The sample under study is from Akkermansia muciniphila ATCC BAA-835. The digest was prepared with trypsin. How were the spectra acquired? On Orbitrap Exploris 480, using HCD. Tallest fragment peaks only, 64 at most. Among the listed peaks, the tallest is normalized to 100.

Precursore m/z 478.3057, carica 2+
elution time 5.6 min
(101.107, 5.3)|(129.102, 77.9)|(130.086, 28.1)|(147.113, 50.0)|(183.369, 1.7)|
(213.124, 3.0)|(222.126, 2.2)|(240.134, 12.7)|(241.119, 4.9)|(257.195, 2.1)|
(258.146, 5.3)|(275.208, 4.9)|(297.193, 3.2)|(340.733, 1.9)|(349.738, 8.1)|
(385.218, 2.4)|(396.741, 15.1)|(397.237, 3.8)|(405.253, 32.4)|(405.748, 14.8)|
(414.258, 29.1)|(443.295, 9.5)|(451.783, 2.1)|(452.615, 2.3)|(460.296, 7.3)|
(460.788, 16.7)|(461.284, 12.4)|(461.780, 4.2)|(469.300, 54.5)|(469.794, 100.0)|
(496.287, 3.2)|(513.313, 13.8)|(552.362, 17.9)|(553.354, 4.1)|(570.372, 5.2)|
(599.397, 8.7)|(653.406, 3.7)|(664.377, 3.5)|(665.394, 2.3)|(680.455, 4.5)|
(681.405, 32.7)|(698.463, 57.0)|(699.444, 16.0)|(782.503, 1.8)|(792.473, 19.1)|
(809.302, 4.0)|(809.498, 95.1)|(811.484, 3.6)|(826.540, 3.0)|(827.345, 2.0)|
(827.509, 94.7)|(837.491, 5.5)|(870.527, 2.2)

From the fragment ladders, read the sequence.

The precursor m/z of 478.3057 at charge 2+ translates to a neutral mass of 954.597 Da.

With water plus a proton (19.018) as the starting point, the y ladder from the C-terminus reads:
y1 147.113: +128.095 = K
y2 275.208: +128.095 = K
y4 443.295: +168.087 = a gap (could be A + P, in either order)
y5 599.397: +156.102 = R
y6 698.463: +99.066 = V
y7 827.509: +129.046 = E
MH+ minus the last y ion: 128.10 = K

The b series goes from the N-terminus, and its starting value is a proton (1.007):
b2 258.146: +257.139 = a gap (could be E + K, or R + T, in either order)
b4 513.313: +255.167 = a gap (could be R + V, in either order)
b6 681.405: +168.092 = a gap (could be A + P, in either order)
b7 809.498: +128.093 = K
Subtracting water and the last b ion from MH+: 128.10 = K

Putting the steps together: KEVR[168.092]KK. This is not a full sequence.

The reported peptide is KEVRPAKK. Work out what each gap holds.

168.092: PA, 168.090 by calculation
Peptide mass: 954.597 Da (calculated).

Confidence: 0.99
Labelled peaks: p-NH3++ at 469.794, b7 at 809.498, y7 at 827.509, y1-H2O at 129.102, y6 at 698.463, p-H2O++ at 469.300, y1 at 147.113, b6 at 681.405, b7++ at 405.253, y7++ at 414.258, y1-NH3 at 130.086, b7-NH3 at 792.473, b7-NH3++ at 396.741, y7-NH3++ at 405.748, b4 at 513.313, b2-H2O at 240.134, y4 at 443.295, y5 at 599.397, y6++ at 349.738, a1 at 101.107, b2 at 258.146, b2-NH3 at 241.119, y2 at 275.208, a6 at 653.406, b6-NH3 at 664.377, int(PAK) at 297.193, b4-NH3 at 496.287, int(EVR) at 385.218, y2-H2O at 257.195